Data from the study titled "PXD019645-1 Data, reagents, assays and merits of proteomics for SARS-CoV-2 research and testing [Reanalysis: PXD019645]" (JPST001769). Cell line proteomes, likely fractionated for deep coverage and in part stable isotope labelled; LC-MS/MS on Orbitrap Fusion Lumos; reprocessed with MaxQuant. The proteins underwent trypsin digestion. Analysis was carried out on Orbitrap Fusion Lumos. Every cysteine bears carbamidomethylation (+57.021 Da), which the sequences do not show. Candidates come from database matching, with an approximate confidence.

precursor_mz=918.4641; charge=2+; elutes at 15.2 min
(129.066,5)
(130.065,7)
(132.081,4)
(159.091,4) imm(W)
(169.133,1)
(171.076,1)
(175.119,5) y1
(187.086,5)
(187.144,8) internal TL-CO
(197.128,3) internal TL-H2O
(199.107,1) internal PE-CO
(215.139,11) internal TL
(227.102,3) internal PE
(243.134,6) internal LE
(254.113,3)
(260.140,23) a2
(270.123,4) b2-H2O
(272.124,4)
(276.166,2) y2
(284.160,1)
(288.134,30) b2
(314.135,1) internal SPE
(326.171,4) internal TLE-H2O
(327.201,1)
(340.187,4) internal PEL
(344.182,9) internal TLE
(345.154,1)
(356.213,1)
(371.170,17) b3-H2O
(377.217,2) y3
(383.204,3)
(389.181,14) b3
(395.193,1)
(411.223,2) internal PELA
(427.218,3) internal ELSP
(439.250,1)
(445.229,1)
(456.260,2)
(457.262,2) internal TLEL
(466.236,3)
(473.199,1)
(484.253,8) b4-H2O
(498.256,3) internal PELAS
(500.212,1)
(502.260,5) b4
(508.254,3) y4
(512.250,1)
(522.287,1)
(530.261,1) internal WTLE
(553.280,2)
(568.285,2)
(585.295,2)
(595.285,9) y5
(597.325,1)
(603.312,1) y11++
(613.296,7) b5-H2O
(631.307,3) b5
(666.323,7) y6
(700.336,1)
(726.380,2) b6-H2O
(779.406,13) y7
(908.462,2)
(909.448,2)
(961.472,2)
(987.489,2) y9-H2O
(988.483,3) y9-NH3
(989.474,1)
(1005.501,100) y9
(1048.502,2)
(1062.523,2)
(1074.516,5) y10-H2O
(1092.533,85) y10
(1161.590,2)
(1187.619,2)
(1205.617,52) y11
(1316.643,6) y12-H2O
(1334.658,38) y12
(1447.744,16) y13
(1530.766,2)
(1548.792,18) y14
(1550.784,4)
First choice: TWTLELSPELASMTTR
Est. probability: 0.99
Modifications: none
Formula: C80H130N20O27S
Error: +0.1 ppm
Bonds covered: 13 of 15
Residues whose order the peaks leave open: T1-W2, P8-E9